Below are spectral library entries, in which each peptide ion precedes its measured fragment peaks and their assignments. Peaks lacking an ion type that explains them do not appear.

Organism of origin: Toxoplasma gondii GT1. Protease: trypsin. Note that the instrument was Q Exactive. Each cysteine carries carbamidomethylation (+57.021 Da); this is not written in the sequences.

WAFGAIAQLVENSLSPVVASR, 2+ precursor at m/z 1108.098
(159.091,24) [Imm-W]
(262.152,18) [y2]
(276.134,17) [int(AFG)]
(333.189,39) [y3]
(347.171,18) [int(AFGA)]
(432.261,22) [y4]
(533.250,29) [b5]
(628.378,54) [y6]
(646.337,21) [b6]
(715.409,51) [y7]
(828.487,23) [y8]
(845.436,26) [b8]
(915.526,25) [y9]
(1029.563,35) [y10]
(1158.609,93) [y11]
(1257.683,88) [y12]
(1370.751,64) [y13]
(1498.803,39) [y14]
(1569.871,100) [y15]
(1682.926,34) [y16]
Reliability: secure, 99%

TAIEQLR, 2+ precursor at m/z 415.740
(74.061,18) [a1]
(84.045,9) [Imm-E-H2O]
(86.097,100) [Imm-L/I]
(101.072,11) [Imm-Q]
(102.055,4) [Imm-E]
(145.097,54) [a2]
(155.082,4) [b2-H2O]
(157.134,11) [int(AI-CO)]
(158.093,3) [y1-NH3]
(173.092,27) [b2]
(175.119,21) [y1]
(185.129,5) [int(AI)]
(214.156,2) [int(QL-CO)]
(215.139,5) [int(IE-CO)]
(242.150,2) [int(QL)]
(243.133,5) [int(IE)]
(271.176,4) [y2-NH3]
(288.203,6) [y2]
(329.699,3) [y5^2]
(371.190,2) [int(IEQ)]
(399.236,3) [y3-NH3]
(406.735,4) [p-H2O^2]
(545.305,38) [y4]
(658.389,33) [y5]
(729.421,4) [y6]
Reliability: probable, 95%

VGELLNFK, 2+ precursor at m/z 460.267
(72.081,100) [Imm-V]
(84.045,4) [Imm-E-H2O]
(84.081,7) [Imm-K-NH3]
(86.097,43) [Imm-L/I]
(87.056,2) [Imm-N]
(102.055,10) [Imm-E]
(120.081,9) [Imm-F]
(129.102,14) [a2]
(130.086,5) [y1-NH3]
(147.113,9) [y1]
(157.097,14) [b2]
(187.071,4) [int(GE)]
(215.140,2) [int(EL-CO)]
(227.176,2) [int(LL)]
(228.135,3) [int(LN)]
(243.134,2) [int(EL)]
(286.139,5) [b3]
(294.181,8) [y2]
(300.156,7) [int(GEL)]
(341.220,2) [int(LLN)]
(390.216,2) [y3-H2O]
(391.199,5) [y3-NH3]
(408.225,13) [y3]
(504.282,2) [y4-NH3]
(521.309,11) [y4]
(634.395,9) [y5]
(763.438,4) [y6]
(820.456,14) [y7]
Reliability: secure, 99%